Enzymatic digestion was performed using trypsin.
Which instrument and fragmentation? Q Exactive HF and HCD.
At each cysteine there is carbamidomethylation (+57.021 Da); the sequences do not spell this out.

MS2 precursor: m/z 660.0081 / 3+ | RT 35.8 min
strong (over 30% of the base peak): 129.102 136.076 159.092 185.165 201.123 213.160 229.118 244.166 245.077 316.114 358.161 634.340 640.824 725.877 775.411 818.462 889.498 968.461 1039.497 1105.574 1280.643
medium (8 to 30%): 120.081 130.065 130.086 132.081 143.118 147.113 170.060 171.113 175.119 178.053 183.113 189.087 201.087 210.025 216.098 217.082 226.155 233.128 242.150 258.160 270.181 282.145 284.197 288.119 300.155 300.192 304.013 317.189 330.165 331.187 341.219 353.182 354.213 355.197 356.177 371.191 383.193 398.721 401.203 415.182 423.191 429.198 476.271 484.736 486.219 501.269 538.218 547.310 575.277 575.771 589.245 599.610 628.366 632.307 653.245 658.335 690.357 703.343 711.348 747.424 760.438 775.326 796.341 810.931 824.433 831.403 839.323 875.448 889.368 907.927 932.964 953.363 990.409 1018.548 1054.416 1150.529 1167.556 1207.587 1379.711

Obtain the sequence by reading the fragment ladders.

A neutral mass of 1977.002 Da follows from the precursor at m/z 660.0081 with charge 3+.

For the y series, read from the C-terminus and start from water plus a proton (19.018):
y1 147.113: +128.095 = K
y2 244.166: +97.053 = P
y4 501.269: +257.103 = a gap that may be A + W, or C(+57.02) + P, or E + Q (this step gives no order)
y5 632.307: +131.038 = M
y6 703.343: +71.036 = A
y7 831.403: +128.060 = Q
y8 968.461: +137.058 = H
y9 1039.497: +71.036 = A
y10 1167.556: +128.059 = Q
y11 1280.643: +113.087 = L/I
y12 1379.711: +99.068 = V
Taking the last y ion from MH+ leaves 598.30 = a gap that this step does not resolve

In the b series, reading runs from the N-terminus and begins at a proton (1.007):
b2 229.118: +228.111 = a gap that may be D + L/I, or E + V, or M + P (this step gives no order)
b3 358.161: +129.043 = E
b4 429.198: +71.037 = A

Between the cleavages of b 429.198 and y 1379.711, by the precursor mass: 170.11 = a gap that may be A + V, or G + L/I (this step gives no order)

What the steps support is {228.111}EA{170.11}VLQAHQAM{257.103}PK; they leave the rest open. L = Leu or Ile.

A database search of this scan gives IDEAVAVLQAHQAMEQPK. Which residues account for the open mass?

228.111 = ID (calculated 228.111)
170.11 = VA (calculated 170.106)
257.103 = EQ (calculated 257.101)
The peptide's calculated mass is 1976.999 Da.

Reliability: near certain
Marked peaks:
y1-18: 129.102
y1-17: 130.086
y1: 147.113
a2: 201.123
y2-18: 226.155
b2: 229.118
internal AVA: 242.150
y2: 244.166
internal VAV: 270.181
internal EAV-18: 282.145
internal AVL: 284.197
internal EAV: 300.155
internal DEA: 316.114
a3: 330.165
internal VLQ: 341.219
y3-18: 354.213
y3-17: 355.197
b3: 358.161
internal EAVA: 371.191
a4: 401.203
internal DEAV: 415.182
b4: 429.198
y8^2: 484.736
y4: 501.269
y10-18^2: 575.277
y10-17^2: 575.771
y5: 632.307
y11^2: 640.824
y12^2: 690.357
y6: 703.343
y13^2: 725.877
y14^2: 775.411
y15^2: 810.931
y7: 831.403
y16^2: 875.448
y17^2: 932.964
y8: 968.461
y9: 1039.497
y10-17: 1150.529
y10: 1167.556
y11: 1280.643
y12: 1379.711
Probably mixed in: VLSEAAISASLEK/2 at m/z 659.37, with b2 213.160, b3 300.192, y4 476.271, y5 547.310, y6 634.340, y7 747.424, y8 818.462, y9 889.498, y10 1018.548, y11 1105.574